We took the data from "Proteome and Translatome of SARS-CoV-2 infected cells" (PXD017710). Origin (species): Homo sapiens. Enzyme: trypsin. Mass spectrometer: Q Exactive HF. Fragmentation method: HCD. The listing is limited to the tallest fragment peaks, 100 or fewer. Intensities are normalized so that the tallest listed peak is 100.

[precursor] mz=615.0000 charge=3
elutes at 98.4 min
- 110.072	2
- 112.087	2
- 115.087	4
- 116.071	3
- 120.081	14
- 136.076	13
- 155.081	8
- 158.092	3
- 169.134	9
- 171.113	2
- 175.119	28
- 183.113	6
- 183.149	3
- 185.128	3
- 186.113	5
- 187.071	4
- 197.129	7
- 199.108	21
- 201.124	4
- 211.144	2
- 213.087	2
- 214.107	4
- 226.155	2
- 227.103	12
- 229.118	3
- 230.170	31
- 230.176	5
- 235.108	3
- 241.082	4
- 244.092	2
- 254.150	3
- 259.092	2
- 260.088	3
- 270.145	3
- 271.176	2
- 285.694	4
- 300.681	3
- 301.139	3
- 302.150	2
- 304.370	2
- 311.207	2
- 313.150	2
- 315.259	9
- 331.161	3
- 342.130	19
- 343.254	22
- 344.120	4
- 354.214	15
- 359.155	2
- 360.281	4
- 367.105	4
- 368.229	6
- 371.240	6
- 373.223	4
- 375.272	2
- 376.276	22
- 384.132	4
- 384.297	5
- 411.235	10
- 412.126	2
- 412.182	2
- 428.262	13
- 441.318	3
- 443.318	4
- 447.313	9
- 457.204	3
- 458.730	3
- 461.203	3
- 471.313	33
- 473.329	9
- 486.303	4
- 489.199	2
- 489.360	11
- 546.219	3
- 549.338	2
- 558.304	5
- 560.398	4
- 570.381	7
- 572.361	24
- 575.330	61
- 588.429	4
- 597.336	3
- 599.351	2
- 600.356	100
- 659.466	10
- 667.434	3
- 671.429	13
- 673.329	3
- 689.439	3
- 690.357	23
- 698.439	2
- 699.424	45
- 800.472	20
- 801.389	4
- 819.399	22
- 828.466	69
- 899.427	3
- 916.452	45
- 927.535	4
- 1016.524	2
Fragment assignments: 112.087 is immonium R-NH3, 120.081 is immonium F, 155.081 is internal GP, 158.092 is y1-NH3, 169.134 is internal VP-CO, 175.119 is y1, 197.129 is internal VP, 199.108 is internal PE-CO, 201.124 is internal EV-CO, 227.103 is internal PE, 229.118 is internal EV, 230.170 is cleaved tag, 254.150 is internal GPV, 302.150 is internal FGP, 315.259 is a1, 342.130 is internal PED, 343.254 is b1, 354.214 is y3-NH3, 371.240 is y3, 411.235 is y4-NH3, 428.262 is y4, 443.318 is a2, 458.730 is y8^2, 471.313 is b2, 489.199 is internal PEDF, 546.219 is internal PEDFG, 558.304 is y5-NH3, 572.361 is a3, 575.330 is y5, 600.356 is b3, 671.429 is a4, 673.329 is y6-NH3, 690.357 is y6, 699.424 is b4, 800.472 is a5, 801.389 is y7-H2O, 819.399 is y7, 828.466 is b5, 899.427 is y8-NH3, 916.452 is y8, 927.535 is b6
Hits:
1) [+229.1629]-LQEVEVPEDFGPVR 0.99
Modifications: a TMT 6/10/11-plex tag on the N-terminus; Chemical formula: C80[13C]4H132N19[15N]O26; Error: +3.0 ppm; Explained intensity: 75%; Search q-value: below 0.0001; Species: Homo sapiens; Precursor neutral mass: 1841.978 Da